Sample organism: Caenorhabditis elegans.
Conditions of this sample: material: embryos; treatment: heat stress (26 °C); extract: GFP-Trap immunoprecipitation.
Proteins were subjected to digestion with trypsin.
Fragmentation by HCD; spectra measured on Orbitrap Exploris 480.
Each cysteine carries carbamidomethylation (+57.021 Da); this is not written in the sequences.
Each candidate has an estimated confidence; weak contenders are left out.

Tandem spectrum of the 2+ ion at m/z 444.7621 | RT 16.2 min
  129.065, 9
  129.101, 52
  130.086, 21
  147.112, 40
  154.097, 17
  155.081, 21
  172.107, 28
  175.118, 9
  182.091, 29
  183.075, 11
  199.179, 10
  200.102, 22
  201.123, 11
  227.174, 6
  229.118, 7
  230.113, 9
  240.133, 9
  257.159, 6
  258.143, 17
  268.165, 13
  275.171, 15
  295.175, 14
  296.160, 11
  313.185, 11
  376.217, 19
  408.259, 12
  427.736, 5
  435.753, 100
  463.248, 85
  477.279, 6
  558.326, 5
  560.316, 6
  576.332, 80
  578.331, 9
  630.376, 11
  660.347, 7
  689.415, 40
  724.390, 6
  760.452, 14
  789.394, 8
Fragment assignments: y1 +K = 147.112; y2 +Q = 275.171; y3 +T = 376.217; y4 +S = 463.248; y5 +L = 576.332; y6 +I = 689.415; y7 +A = 760.452; b2 +QA = 200.102; b3 +I = 313.185; y1-H2O = 129.101; y1-NH3 = 130.086; y2-H2O = 257.159; y2-NH3 = 258.143; y5-H2O = 558.326; b2-H2O = 182.091; b2-NH3 = 183.075; b3-H2O = 295.175; b3-NH3 = 296.160; b4-H2O = 408.259; b7-H2O = 724.390; a2 = 172.107; precursor-H2O++ = 435.753; internal IL-CO = 199.179; internal LS = 201.123; internal IL = 227.174; internal TQ = 230.113
Peptide: QAILSTQK
Confidence: firm
Could also be: n/a
Modified residues: none
Molecular formula: C38H69N11O13
Precursor error: +2.3 ppm
Cleavages seen: 7 of 7
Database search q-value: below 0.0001
Organism: Caenorhabditis elegans
Neutral mass: 887.510 Da
Residues the ladder does not order: none